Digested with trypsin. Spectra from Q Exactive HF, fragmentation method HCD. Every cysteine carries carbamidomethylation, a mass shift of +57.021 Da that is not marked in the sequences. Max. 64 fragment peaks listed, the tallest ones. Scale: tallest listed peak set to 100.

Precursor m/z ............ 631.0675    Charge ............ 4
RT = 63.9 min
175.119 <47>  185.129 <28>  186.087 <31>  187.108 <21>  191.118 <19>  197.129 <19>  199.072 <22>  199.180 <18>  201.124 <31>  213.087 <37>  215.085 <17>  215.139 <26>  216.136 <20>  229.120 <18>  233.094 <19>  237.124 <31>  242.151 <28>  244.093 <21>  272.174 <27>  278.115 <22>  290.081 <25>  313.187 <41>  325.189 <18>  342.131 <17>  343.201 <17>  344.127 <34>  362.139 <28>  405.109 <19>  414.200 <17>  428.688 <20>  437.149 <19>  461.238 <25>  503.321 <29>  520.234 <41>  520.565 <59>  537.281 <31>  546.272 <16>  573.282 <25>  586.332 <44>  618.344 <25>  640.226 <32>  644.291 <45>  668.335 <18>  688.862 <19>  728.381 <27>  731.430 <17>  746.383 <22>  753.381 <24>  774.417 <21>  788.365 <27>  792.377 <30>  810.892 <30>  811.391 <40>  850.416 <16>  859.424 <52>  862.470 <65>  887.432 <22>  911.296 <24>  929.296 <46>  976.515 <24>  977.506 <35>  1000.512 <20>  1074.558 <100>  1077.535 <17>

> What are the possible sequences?
AIQLTYNPDESSKPN[+0.9840]MIDAATLK (confidence 95%)

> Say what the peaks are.
y10+ 1074.558, y8+ 862.470, y16++ 859.424, internal-PDESSK 644.291, b3+ 313.187, y15++ isotope 811.391, y9+ 977.506, internal-PN[+0.9840]M 344.127, y15++ 810.892, y5+ 503.321, b2+ 185.129, y6+ 618.344, y16+++ 573.282, y14++ 753.381, y13++ 688.862, internal-PDE 342.131, y7+ 731.430, y16-H2O++ 850.416

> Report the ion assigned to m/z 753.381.
That peak, m/z 753.381, is y14++: the last 14 residues (ESSKPNMIDAATLK), charge 2+.

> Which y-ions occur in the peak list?
y5, y6, y7, y8, y9, y10, y13, y14, y15 and y16.

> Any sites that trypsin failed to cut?
There are none.